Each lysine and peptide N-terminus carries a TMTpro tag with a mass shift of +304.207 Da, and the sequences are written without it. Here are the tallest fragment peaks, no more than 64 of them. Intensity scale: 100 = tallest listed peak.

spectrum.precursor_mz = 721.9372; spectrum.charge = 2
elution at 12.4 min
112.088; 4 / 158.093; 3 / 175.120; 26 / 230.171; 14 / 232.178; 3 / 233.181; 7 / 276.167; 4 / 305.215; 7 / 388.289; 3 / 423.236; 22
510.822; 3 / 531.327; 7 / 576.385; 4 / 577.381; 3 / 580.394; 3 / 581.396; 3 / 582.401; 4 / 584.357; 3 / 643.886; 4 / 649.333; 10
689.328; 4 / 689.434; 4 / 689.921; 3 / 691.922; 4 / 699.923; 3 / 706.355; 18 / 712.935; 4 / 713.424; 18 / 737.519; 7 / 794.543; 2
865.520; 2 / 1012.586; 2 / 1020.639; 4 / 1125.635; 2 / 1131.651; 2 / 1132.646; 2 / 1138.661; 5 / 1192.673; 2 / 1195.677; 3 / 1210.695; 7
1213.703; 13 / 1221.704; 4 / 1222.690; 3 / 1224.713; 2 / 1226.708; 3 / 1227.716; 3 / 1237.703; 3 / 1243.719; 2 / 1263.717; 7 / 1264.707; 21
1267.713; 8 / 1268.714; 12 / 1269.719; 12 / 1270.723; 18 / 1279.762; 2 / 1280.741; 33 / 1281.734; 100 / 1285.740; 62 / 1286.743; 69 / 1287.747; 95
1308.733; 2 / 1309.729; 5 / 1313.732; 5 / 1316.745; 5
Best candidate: KGPEFTR, probability 0.99
Calculated monoisotopic mass: 1441.8538 Da
Intensity explained: 19%
Cleavages seen: 5 of 6
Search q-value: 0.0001
Source protein: Regulation of nuclear pre-mRNA domain-containing protein 1B (Rprd1b, Q9CSU0)
Location: 73-79
Species: Mus musculus
Order taken from the database: P3-E4
Peak labels:
112.088; 4 <immonium R-NH3> / 158.093; 3 <y1-NH3> / 175.120; 26 <y1> / 230.171; 14 <n/a> / 232.178; 3 <n/a> / 233.181; 7 <n/a> / 276.167; 4 <y2> / 305.215; 7 <tag ion> / 388.289; 3 <n/a> / 423.236; 22 <y3>
510.822; 3 <b4 2+> / 531.327; 7 <n/a> / 576.385; 4 <n/a> / 577.381; 3 <n/a> / 580.394; 3 <n/a> / 581.396; 3 <n/a> / 582.401; 4 <n/a> / 584.357; 3 <b5 2+> / 643.886; 4 <n/a> / 649.333; 10 <y5>
689.328; 4 <y6-NH3> / 689.434; 4 <n/a> / 689.921; 3 <n/a> / 691.922; 4 <n/a> / 699.923; 3 <n/a> / 706.355; 18 <y6> / 712.935; 4 <precursor-H2O 2+> / 713.424; 18 <precursor-NH3 2+> / 737.519; 7 <b1> / 794.543; 2 <b2>
865.520; 2 <n/a> / 1012.586; 2 <n/a> / 1020.639; 4 <b4> / 1125.635; 2 <n/a> / 1131.651; 2 <n/a> / 1132.646; 2 <n/a> / 1138.661; 5 <n/a> / 1192.673; 2 <n/a> / 1195.677; 3 <n/a> / 1210.695; 7 <n/a>
1213.703; 13 <n/a> / 1221.704; 4 <n/a> / 1222.690; 3 <n/a> / 1224.713; 2 <n/a> / 1226.708; 3 <n/a> / 1227.716; 3 <n/a> / 1237.703; 3 <n/a> / 1243.719; 2 <n/a> / 1263.717; 7 <n/a> / 1264.707; 21 <n/a>
1267.713; 8 <n/a> / 1268.714; 12 <n/a> / 1269.719; 12 <n/a> / 1270.723; 18 <n/a> / 1279.762; 2 <n/a> / 1280.741; 33 <n/a> / 1281.734; 100 <n/a> / 1285.740; 62 <n/a> / 1286.743; 69 <n/a> / 1287.747; 95 <n/a>
1308.733; 2 <n/a> / 1309.729; 5 <n/a> / 1313.732; 5 <n/a> / 1316.745; 5 <n/a>

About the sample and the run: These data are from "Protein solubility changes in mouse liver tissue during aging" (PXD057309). Source organism: Mus musculus. Sample conditions: run type: fraction series; material: liver; fraction: 48. Digested with trypsin. Instrument: Orbitrap Exploris 480, HCD.